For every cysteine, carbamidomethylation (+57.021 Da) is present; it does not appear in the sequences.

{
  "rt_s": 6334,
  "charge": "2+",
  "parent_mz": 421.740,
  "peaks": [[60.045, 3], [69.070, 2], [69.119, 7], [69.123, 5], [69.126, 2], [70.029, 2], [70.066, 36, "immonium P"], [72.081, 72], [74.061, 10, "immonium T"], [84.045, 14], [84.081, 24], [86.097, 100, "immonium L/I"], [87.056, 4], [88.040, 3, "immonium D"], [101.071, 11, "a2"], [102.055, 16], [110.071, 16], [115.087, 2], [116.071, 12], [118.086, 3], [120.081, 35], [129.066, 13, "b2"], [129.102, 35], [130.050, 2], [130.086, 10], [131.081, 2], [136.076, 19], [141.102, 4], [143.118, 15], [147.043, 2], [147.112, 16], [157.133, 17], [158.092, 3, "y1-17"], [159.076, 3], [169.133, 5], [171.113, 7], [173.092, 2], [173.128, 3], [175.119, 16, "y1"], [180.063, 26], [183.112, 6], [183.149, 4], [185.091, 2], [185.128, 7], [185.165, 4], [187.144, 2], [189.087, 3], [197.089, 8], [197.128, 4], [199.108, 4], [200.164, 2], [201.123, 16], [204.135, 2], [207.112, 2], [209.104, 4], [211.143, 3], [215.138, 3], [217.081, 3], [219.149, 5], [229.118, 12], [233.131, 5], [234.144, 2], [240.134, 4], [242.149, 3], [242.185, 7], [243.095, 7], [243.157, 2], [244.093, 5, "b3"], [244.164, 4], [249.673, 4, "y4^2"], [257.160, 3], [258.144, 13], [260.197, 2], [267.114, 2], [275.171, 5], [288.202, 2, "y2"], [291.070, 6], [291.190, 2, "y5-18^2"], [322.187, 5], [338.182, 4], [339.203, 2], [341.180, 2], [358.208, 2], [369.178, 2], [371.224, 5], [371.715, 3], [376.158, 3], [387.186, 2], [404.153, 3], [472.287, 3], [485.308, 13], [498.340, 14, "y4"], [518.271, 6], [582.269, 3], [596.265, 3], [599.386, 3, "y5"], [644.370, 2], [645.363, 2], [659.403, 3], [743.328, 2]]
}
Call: AGDTPLLR, probability 60%; alternatively AGLDPIQK as its M+1 isotope, probability 5%
More than one peptide fits the precursor and some of the fragments.

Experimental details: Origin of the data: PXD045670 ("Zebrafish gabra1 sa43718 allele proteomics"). The sample derives from Danio rerio. Experimental condition: material: whole brain homogenate. Peptides were produced with trypsin as the protease. The spectra were recorded on Q Exactive.